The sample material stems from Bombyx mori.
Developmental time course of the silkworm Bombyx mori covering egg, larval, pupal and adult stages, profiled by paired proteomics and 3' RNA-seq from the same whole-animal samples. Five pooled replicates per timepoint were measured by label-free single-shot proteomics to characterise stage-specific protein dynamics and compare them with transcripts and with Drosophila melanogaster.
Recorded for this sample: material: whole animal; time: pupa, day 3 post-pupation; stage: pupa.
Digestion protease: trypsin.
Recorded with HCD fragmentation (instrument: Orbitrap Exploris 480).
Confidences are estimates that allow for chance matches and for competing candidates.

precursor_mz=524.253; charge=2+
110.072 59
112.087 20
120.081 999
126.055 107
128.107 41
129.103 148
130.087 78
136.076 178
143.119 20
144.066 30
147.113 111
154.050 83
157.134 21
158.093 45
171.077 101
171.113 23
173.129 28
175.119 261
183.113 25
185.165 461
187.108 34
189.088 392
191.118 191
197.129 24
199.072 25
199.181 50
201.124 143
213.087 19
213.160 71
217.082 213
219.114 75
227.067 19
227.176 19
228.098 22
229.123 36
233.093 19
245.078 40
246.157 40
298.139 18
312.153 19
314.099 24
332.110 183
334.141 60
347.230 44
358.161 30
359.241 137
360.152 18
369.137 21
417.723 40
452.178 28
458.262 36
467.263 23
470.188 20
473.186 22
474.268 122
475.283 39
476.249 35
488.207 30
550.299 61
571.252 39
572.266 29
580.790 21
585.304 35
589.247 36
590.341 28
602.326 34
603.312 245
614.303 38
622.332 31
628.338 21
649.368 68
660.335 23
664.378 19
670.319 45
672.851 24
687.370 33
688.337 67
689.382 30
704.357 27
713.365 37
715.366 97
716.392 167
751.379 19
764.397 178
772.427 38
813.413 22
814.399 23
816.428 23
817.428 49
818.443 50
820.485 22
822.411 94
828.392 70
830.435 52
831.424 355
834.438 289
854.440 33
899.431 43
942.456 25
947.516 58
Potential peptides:
1. SEDIEN[Deamidated]LAR	99%
Modified residues: deamidation on N6 | Calculated mass: 1046.4880 Da | Share of listed intensity explained: 31% | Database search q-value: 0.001 | Neutral mass: 1046.491 Da
Assignments: y1 +R at 175.119; y2 +A at 246.157; y3 +L at 359.241; y4 +N[Deamidated] at 474.268; y5 +E at 603.312; y6 +I at 716.392; y7 +D at 831.424; b2 +SE at 217.082; b3 +D at 332.110; y1-NH3 at 158.093; y4-NH3²⁺ at 229.123; y5-H2O at 585.304; y7-H2O at 813.413; y7-NH3 at 814.399; y8-H2O at 942.456; b2-H2O at 199.072; b3-H2O at 314.099; a2 at 189.088; internal EDI at 358.161; internal DIEN[Deamidated] at 473.186; imm(R-NH3) at 112.087